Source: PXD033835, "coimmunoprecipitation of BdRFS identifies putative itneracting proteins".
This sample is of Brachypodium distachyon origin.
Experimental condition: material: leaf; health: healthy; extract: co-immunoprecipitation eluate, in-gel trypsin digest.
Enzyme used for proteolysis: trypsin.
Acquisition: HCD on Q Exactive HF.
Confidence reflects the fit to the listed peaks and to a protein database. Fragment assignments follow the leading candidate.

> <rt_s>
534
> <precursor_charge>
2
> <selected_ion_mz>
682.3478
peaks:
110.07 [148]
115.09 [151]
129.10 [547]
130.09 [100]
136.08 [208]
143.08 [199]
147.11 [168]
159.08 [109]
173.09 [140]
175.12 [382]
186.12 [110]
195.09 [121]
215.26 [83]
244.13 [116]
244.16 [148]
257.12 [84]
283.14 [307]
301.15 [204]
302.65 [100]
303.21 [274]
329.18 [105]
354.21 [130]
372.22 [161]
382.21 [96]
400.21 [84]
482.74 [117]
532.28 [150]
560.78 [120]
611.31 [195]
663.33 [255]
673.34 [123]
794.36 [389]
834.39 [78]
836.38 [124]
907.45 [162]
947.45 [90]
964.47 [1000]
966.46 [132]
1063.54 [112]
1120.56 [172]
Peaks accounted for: y8 964.47, y1-18 129.10, y6 794.36, b4-18 283.14, y2 303.21, y5 663.33, b4 301.15, b2 143.08, y11^2 611.31, y10 1120.56, y1 147.11, y7 907.45, a5 372.22, a2 115.09, y4 532.28, int AT 173.09, p-18^2 673.34, y10^2 560.78, y8^2 482.74, b3 244.13, y9 1063.54, int TG 159.08, int ATGV 329.18, y1-17 130.09, b5-18 382.21, y8-17 947.45, b5 400.21
Candidate peptides:
  AATGVGLMMNDRK | 99%
Precursor mass error: +4.6 ppm; Share of listed intensity explained: 75%; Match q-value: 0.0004; Protein: S-(hydroxymethyl)glutathione dehydrogenase (LOC100828897, I1IDV1); Position in protein: 120-132; Taxon: Brachypodium distachyon; Observed mass: 1362.681 Da